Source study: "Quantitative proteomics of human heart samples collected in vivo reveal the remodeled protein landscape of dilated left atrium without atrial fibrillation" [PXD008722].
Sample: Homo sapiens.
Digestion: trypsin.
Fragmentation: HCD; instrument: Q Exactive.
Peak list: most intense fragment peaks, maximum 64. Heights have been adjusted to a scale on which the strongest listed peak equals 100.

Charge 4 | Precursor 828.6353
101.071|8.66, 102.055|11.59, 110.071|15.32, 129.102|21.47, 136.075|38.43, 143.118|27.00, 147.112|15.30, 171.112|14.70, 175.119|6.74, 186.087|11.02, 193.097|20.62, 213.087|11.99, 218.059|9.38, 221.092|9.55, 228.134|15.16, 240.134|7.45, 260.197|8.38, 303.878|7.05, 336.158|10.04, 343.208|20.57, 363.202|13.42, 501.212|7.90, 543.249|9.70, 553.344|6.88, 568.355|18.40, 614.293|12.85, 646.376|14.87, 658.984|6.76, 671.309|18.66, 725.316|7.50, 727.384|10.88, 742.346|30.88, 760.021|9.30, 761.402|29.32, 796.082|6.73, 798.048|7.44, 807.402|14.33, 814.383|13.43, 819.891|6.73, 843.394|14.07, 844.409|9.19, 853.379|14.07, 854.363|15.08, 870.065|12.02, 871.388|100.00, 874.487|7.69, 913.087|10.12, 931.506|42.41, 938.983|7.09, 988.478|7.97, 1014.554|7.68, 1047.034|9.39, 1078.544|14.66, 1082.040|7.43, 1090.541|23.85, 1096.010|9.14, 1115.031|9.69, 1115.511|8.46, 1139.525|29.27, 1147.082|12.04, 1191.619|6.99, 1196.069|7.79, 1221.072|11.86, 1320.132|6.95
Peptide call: QREEQAEPDGTEDADKSAYLM[+15.9949]GLN[+0.9840]SADLLK (very likely)
Chemical formula: C137H219N37O56S; Calculated monoisotopic mass: 3310.5147 Da; Error: -0.8 ppm; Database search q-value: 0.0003; Source protein: Myosin-6 (MYH6, P13533); Position in protein: 369-398; Organism: Homo sapiens; Measured neutral mass: 3310.512 Da; Order not shown by the fragments: Q1-E4, P8-D9, G10-Y19, S25-L28
Fragment assignments: a(1)+ (101.07) | immonium E (102.06) | y(1)-H2O+ (129.10) | immonium Y (136.08) | int(GL-CO) (143.12) | y(1)+ (147.11) | int(GL) (171.11) | int(PD) (213.09) | y(2)+ (260.20) | b(5)++ (336.16) | b(4)+ (543.25) | y(6)+ (646.38) | b(5)+ (671.31) | b(6)-NH3+ (725.32) | b(6)+ (742.35) | y(7)+ (761.40) | y(23)+++ (814.38) | a(7)+ (843.39) | b(7)-H2O+ (853.38) | b(7)-NH3+ (854.36) | b(7)+ (871.39) | y(8)+ (874.49) | y(9)+ (931.51) | y(10)+ (1078.54) | y(21)++ (1115.03) | y(11)+ (1191.62) | y(23)++ (1221.07)